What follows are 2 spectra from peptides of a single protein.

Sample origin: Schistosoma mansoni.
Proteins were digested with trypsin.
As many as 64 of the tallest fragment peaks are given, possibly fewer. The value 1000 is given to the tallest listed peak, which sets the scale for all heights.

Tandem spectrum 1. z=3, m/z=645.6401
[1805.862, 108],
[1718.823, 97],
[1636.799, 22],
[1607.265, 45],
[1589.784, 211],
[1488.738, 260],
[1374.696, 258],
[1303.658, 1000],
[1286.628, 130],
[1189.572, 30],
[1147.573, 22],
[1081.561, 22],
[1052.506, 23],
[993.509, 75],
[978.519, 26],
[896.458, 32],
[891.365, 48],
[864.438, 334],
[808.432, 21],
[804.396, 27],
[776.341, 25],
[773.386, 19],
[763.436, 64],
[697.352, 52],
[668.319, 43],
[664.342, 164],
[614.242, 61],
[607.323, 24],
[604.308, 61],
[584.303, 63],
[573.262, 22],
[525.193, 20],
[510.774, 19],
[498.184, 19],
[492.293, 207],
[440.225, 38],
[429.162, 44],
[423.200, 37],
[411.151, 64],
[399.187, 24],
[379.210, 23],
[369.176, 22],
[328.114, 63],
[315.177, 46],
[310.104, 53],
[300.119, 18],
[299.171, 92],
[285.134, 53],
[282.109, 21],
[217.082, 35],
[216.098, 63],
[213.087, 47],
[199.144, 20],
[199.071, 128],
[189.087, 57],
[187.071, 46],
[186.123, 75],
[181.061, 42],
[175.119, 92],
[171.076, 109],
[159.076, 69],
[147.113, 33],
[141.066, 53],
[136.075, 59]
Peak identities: {"y1": 175.12, "y5": 668.32, "y7": 864.44, "y8^2+": 510.77, "y11": 1303.66, "y12": 1374.70, "y13": 1488.74, "y14": 1589.78, "y15": 1718.82, "y16": 1805.86, "b2": 217.08, "y10-17": 1189.57, "y11-17": 1286.63, "b2-18": 199.07, "b3-18": 328.11, "b4-18": 429.16, "b6-18": 614.24, "a2": 189.09, "int. GE-28": 159.08, "int. GE": 187.07, "int. TN": 216.10, "int. PGER": 440.23, "immonium Y": 136.08}
Peptide call: ESETNAPGERPVYLGC(+57.02)R
Chance of being right: 0.99

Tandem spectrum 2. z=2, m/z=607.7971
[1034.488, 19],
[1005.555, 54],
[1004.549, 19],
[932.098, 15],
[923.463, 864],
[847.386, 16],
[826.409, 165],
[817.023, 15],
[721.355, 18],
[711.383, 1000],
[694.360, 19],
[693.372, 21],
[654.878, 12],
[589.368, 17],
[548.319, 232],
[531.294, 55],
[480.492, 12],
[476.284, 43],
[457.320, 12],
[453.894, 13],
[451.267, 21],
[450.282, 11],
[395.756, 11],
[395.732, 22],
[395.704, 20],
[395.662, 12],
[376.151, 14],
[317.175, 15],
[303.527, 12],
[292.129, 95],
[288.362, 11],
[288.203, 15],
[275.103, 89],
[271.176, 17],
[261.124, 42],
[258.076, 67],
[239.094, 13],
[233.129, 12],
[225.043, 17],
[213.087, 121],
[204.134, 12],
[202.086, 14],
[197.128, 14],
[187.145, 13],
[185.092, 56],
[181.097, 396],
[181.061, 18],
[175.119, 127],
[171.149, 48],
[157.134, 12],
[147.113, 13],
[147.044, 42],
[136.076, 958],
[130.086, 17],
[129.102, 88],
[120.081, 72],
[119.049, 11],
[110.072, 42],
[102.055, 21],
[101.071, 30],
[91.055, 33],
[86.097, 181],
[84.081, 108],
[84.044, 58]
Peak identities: {"y1": 175.12, "y2": 288.20, "y3": 451.27, "y4": 548.32, "y5": 711.38, "y6": 826.41, "y7": 923.46, "b2": 292.13, "y2-17": 271.18, "y4-17": 531.29, "y5-17": 694.36, "y8-17": 1034.49, "b2-17": 275.10, "int. PD-28": 185.09, "int. PD": 213.09, "int. YP-28": 233.13, "int. YP": 261.12, "int. PDY": 376.15, "immonium Q-17": 84.04, "immonium L/I": 86.10, "immonium Q": 101.07, "immonium Y": 136.08}
Peptide call: YQPDYPYLR
Chance of being right: 0.99

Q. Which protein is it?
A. Anion exchange protein (G4VMR3).

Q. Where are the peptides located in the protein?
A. ESETNAPGERPVYLGCR (1002-1018), YQPDYPYLR (1079-1087).

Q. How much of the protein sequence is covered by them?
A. Out of 1382 residues, 26; that is 2%.